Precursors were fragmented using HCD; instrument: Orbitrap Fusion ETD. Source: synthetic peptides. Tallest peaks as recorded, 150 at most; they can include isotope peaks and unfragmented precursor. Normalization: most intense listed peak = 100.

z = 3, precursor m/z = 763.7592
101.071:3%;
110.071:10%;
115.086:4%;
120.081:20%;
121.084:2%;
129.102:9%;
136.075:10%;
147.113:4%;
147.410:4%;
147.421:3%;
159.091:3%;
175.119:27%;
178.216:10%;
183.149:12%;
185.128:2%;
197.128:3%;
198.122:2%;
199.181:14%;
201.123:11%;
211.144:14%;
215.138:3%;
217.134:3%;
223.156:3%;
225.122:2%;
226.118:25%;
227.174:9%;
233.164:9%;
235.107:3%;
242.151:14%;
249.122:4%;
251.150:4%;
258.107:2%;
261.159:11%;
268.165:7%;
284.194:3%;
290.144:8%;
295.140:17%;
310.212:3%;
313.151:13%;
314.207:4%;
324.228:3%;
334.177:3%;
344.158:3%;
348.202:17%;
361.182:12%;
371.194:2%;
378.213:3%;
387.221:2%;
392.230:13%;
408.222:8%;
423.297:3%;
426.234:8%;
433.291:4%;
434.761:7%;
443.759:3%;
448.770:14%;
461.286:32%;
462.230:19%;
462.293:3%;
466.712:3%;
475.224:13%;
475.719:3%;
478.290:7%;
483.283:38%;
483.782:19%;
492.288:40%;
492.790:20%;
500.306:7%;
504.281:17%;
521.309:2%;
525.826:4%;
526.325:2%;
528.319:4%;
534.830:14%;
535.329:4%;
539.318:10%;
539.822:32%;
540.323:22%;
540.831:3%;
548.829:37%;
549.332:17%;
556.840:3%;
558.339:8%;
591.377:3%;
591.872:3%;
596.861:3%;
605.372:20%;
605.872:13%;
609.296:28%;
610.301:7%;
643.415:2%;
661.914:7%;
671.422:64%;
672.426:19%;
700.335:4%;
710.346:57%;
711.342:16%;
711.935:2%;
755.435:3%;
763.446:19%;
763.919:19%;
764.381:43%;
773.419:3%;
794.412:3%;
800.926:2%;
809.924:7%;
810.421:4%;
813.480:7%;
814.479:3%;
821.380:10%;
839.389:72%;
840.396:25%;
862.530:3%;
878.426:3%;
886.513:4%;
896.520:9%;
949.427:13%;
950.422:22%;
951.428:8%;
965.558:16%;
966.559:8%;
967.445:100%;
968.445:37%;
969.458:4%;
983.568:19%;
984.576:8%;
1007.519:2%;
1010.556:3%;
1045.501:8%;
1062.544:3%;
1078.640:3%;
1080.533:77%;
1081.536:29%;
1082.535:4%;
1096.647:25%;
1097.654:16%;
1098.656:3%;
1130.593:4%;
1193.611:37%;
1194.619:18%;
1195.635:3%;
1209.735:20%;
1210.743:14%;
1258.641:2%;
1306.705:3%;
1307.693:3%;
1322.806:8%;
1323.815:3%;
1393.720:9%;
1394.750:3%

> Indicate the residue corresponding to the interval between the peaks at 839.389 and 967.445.
gap=128.056; residue=glutamine (Q); residue mass=128.059

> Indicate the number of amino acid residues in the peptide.
Residue count: 20.

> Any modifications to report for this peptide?
The answer is no.

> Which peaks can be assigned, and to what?
y1 at 175.119; y2 at 290.144; y3 at 361.182; y4 at 462.230; y5 at 609.296; y6 at 710.346; y7 at 839.389; y8 at 967.445; y9 at 1080.533; y10 at 1193.611; y11 at 1306.705; y12 at 1393.720; y14^2 at 809.924; b2 at 211.144; b3 at 348.202; b4 at 461.286; b5 at 558.339; b6 at 671.422; b8^2 at 448.770; b9 at 983.568; b9^2 at 492.288; b10 at 1096.647; b10^2 at 548.829; b11 at 1209.735; b11^2 at 605.372; b12 at 1322.806; b12^2 at 661.914; y3-NH3 at 344.158; y7-H2O at 821.380; y8-H2O at 949.427; y8-NH3 at 950.422; y8-H2O^2 at 475.224; y8-NH3^2 at 475.719; y14-H2O^2 at 800.926; b9-H2O at 965.558; b9-H2O^2 at 483.283; b10-H2O at 1078.640; b10-H2O^2 at 539.822; b11-NH3^2 at 596.861; a2 at 183.149; a4 at 433.291; PQ-CO internal at 198.122; LL-CO internal at 199.181; SL internal at 201.123; LH-CO internal at 223.156; PQ internal at 226.118; LL internal at 227.174; LQ internal at 242.151; TF internal at 249.122; LH internal at 251.150; QE internal at 258.107; PQS-H2O internal at 295.140; PQS internal at 313.151; SLL internal at 314.207; LPI internal at 324.228; LQE internal at 371.194; IPQS internal at 426.234; PQSLL internal at 539.318; Q immonium at 101.071; H immonium at 110.071; F immonium at 120.081; F immonium+i at 121.084; b4+i at 462.293; b9-H2O^2+i at 483.782; b9^2+i at 492.790; b10-H2O^2+i at 540.323; b10-H2O^2+2i at 540.831; b10^2+i at 549.332; b11^2+i at 605.872; y5+i at 610.301; b6+i at 672.426; y6+i at 711.342; y14^2+i at 810.421; y7+i at 840.396; y8-NH3+i at 951.428; b9-H2O+i at 966.559; y8+i at 968.445; y8+2i at 969.458; b9+i at 984.576; y9+i at 1081.536; y9+2i at 1082.535; b10+i at 1097.654; b10+2i at 1098.656; y10+i at 1194.619; y10+2i at 1195.635; b11+i at 1210.743; y11+i at 1307.693; b12+i at 1323.815

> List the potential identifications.
PLHLPIPQSLLLQETFTADR
Conf.: near certain, 99%

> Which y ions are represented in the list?
y1, y2, y3, y4, y5, y6, y7, y8, y9, y10, y11, y12 and y14.

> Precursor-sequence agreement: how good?
Computed m/z 763.7582, giving +1.3 ppm error.